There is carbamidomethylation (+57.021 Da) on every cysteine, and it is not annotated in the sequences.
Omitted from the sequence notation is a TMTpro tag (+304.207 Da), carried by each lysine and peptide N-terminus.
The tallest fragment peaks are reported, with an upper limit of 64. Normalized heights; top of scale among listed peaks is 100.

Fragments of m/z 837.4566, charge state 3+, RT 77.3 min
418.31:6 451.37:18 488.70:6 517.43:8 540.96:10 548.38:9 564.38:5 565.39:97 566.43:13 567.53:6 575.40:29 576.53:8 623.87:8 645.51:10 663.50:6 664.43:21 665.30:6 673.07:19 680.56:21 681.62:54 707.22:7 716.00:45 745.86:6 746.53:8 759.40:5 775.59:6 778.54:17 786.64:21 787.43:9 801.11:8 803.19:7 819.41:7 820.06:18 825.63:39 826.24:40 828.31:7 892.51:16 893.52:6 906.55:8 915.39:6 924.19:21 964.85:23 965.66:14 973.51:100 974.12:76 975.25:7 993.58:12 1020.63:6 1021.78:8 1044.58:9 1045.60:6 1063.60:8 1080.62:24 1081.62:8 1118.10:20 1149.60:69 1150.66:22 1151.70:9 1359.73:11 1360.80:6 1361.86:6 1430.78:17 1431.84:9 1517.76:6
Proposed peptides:
  IVQTCNEPLASTNNVNK (confidence 99%)
PTMs: only the fixed ones | Elemental formula: C94[13C]14H182N26[15N]4O35S | Mass error: +1.0 ppm | Matched intensity: 66% | Bond coverage: 15 of 16 | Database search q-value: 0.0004
Matched peaks:
418.31 6 b1
451.37 18 y1
488.70 6 ?
517.43 8 b2
540.96 10 y7(2+)
548.38 9 y2-NH3
564.38 5 ?
565.39 97 y2
566.43 13 y2+i
567.53 6 ?
575.40 29 b7(2+)
576.53 8 ?
623.87 8 ?
645.51 10 b3
663.50 6 ?
664.43 21 y3
665.30 6 y3+i
673.07 19 ?
680.56 21 b9(2+)
681.62 54 y10(2+)
707.22 7 ?
716.00 45 b10(2+)
745.86 6 y11(2+)
746.53 8 b4
759.40 5 b11(2+)
775.59 6 ?
778.54 17 y4
786.64 21 ?
787.43 9 ?
801.11 8 b12-H2O(2+)
803.19 7 y12(2+)
819.41 7 ?
820.06 18 ?
825.63 39 ?
826.24 40 ?
828.31 7 ?
892.51 16 y5
893.52 6 y5+i
906.55 8 b5
915.39 6 ?
924.19 21 b14(2+)
964.85 23 ?
965.66 14 ?
973.51 100 b15(2+)
974.12 76 ?
975.25 7 ?
993.58 12 y6
1020.63 6 b6
1021.78 8 b16-H2O(2+)
1044.58 9 ?
1045.60 6 ?
1063.60 8 y7-NH3
1080.62 24 y7
1081.62 8 y7+i
1118.10 20 ?
1149.60 69 b7
1150.66 22 b7+i
1151.70 9 ?
1359.73 11 b9
1360.80 6 b9+i
1361.86 6 ?
1430.78 17 b10
1431.84 9 b10+i
1517.76 6 b11

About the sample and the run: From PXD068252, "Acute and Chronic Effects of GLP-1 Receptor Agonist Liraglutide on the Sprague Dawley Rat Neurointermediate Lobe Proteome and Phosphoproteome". Sample: Rattus norvegicus. Recorded for this sample: material: neurointermediate lobe of pituitary; strain: Sprague Dawley; fraction: 10. Peptides were produced with trypsin as the protease. The fragmentation method was CID, and the measurements were made on Orbitrap Fusion Lumos. Fragment tolerance: 0.5 m/z.